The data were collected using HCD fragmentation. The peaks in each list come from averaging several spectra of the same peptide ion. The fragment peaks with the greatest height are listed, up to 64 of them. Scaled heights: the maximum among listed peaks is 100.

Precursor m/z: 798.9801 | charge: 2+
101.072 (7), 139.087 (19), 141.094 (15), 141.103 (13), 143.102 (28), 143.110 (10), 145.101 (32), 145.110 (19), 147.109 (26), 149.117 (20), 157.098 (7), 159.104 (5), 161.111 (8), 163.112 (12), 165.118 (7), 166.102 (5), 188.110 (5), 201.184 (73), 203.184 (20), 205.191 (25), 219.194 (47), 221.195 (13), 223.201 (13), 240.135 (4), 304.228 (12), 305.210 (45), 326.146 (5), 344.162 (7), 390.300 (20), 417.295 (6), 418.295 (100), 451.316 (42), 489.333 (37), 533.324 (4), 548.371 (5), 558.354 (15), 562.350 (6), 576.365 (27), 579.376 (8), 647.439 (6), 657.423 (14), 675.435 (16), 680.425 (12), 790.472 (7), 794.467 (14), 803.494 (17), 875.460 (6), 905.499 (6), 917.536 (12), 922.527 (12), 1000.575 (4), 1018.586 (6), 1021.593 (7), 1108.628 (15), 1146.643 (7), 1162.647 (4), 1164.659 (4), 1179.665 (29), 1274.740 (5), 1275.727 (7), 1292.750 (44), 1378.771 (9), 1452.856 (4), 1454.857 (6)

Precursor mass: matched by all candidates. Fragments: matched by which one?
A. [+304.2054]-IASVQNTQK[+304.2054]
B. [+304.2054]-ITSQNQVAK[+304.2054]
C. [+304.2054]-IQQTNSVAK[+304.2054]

[+304.2054]-IASVQNTQK[+304.2054], option A.

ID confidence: very strong
Fragment matches: {"Q immonium": 101.072, "cleaved tag": 305.210, "internal-QNT-H2O": 326.146, "internal-QNT": 344.162, "a1": 390.300, "b1": 418.295, "y1": 451.316, "b2": 489.333, "a3": 548.371, "b3-H2O": 558.354, "y2-NH3": 562.350, "b3": 576.365, "y2": 579.376, "a4": 647.439, "b4-H2O": 657.423, "b4": 675.435, "y3": 680.425, "precursor-NH3 2+": 790.472, "y4": 794.467, "b5": 803.494, "y5-NH3": 905.499, "b6": 917.536, "y5": 922.527, "b7-H2O": 1000.575, "b7": 1018.586, "y6": 1021.593, "y7": 1108.628, "b8": 1146.643, "y8-NH3": 1162.647, "y8": 1179.665}